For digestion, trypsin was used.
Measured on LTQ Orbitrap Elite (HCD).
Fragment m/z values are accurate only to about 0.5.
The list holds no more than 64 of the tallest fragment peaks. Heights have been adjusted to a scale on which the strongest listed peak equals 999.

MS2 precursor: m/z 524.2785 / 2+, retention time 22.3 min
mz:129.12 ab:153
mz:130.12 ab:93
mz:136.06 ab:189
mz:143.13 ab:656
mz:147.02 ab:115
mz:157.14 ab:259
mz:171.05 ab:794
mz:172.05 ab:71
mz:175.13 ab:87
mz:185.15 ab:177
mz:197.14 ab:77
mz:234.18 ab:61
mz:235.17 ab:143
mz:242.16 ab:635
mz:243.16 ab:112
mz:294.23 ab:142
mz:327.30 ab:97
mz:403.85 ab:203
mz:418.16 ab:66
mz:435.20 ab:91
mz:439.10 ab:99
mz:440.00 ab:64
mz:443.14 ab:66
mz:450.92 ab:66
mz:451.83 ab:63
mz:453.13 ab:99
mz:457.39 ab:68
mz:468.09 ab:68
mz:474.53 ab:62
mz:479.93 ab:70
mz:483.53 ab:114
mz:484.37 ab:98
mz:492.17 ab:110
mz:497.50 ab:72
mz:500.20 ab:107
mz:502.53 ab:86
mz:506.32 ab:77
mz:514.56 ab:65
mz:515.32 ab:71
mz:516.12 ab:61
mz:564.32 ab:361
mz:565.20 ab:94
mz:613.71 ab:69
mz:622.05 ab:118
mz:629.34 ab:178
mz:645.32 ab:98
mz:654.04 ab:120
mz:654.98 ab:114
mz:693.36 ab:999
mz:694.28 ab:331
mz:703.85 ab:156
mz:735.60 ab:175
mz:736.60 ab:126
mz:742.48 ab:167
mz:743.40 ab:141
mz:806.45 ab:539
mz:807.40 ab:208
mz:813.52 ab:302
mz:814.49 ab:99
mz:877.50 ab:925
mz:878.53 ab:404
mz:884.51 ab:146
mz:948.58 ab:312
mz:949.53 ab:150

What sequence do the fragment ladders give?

A precursor at m/z 524.2785 with charge 2+ means a neutral mass of 1046.542 Da.

Beginning at water plus a proton (19.018), read the y ions from the C-terminus:
y1 175.13: +156.11 = R
y3 435.20: +260.07 = a gap (could be E + M, or F + L/I, or L/I + M(+15.99), or P + Y, in either order)
y4 564.32: +129.12 = E
y5 693.36: +129.04 = E
y6 806.45: +113.09 = L/I
y7 877.50: +71.05 = A
y8 948.58: +71.08 = A
Going from the last y ion to the whole peptide (MH+): 98.97 = V

In the b series, reading runs from the N-terminus and begins at a proton (1.007):
b2 171.05: +170.04 = a gap (could be A + V, or G + L/I, in either order)
b3 242.16: +71.11 = A

Sequence with mass gaps: VAALEE{260.07}R. Leu and Ile weigh the same, so both are written L.

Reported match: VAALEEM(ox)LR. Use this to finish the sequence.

M(ox)L accounts for the 260.07 gap (calc. 260.119).
Its calculated mass is 1046.543 Da, and the precursor gives 1046.542.

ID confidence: near certain, 99%
Explained peaks: 693.36 (y5), 877.50 (y7), 171.05 (b2), 143.13 (a2), 242.16 (b3), 806.45 (y6), 878.53 (y7 isotope), 564.32 (y4), 694.28 (y5 isotope), 948.58 (y8), 157.14 (y1-H2O), 807.40 (y6 isotope), 403.85 (y6²⁺), 949.53 (y8 isotope), 327.30 (a4), 565.20 (y4 isotope), 435.20 (y3), 175.13 (y1), 515.32 (precursor-H2O²⁺), 418.16 (y3-NH3)